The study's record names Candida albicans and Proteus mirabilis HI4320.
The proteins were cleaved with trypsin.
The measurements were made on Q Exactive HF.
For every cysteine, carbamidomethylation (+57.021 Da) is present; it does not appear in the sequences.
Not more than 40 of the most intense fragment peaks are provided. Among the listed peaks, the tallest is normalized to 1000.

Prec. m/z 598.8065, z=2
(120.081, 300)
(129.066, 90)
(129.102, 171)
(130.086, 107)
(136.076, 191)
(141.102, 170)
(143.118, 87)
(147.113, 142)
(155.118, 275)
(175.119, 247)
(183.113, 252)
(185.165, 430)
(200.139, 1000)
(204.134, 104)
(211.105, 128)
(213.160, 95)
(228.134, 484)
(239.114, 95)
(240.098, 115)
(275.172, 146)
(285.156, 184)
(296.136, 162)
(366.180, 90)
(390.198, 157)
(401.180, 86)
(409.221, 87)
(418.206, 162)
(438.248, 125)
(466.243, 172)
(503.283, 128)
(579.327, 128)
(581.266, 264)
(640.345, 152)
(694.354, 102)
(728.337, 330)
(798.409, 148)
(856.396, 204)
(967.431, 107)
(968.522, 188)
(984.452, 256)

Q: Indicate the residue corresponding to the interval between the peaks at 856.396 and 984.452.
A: Peak-to-peak difference 128.056; matches glutamine (Q), residue mass 128.059.

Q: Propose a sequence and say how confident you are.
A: {"LVQQFYNER": 0.99}

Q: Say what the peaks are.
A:
m/z 120.08: F immonium
m/z 136.08: Y immonium
m/z 175.12: y1
m/z 185.17: a2
m/z 213.16: b2
m/z 401.18: y3-NH3
m/z 418.21: y3
m/z 581.27: y4
m/z 728.34: y5
m/z 856.40: y6
m/z 967.43: y7-NH3
m/z 984.45: y7
Probable second peptide in the scan: NIGISAHIDAGK, charge 2, m/z 598.32; its peaks: y1 147.11, y2 204.13, b2 228.13, y3 275.17, b3 285.16, y4 390.20, y5 503.28, y6 640.35, y8 798.41, y10 968.52